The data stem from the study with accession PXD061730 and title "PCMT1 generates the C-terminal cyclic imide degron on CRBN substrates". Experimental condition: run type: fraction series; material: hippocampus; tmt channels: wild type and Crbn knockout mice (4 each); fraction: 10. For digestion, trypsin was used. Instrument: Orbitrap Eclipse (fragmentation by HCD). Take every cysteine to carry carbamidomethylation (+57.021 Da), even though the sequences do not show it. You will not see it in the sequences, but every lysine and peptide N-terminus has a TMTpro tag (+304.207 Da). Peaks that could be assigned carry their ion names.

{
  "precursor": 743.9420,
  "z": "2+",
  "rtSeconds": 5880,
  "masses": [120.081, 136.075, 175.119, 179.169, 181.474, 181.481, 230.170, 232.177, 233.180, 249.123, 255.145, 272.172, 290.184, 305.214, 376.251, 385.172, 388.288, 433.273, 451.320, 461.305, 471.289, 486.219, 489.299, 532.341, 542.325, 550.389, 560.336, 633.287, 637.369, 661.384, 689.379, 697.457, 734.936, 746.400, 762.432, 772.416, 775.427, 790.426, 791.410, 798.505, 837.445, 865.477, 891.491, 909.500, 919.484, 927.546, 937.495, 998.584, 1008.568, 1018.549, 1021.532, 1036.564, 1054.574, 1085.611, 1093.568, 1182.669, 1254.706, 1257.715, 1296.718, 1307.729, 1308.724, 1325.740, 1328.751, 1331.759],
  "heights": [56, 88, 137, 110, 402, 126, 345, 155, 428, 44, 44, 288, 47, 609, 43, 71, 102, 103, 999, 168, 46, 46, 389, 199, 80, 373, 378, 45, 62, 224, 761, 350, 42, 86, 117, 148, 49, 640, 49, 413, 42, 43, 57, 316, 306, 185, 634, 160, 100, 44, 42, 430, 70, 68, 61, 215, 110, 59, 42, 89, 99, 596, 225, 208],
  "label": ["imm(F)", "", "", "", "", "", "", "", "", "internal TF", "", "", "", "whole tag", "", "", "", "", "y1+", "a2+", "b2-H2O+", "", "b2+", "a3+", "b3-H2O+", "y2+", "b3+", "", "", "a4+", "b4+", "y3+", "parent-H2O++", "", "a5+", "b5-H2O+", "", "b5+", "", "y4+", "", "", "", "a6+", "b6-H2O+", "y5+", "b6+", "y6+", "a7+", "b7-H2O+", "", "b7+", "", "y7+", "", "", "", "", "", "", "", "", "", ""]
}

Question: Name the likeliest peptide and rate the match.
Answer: PSAETFVK
ID confidence: 99%
Could also be: nothing close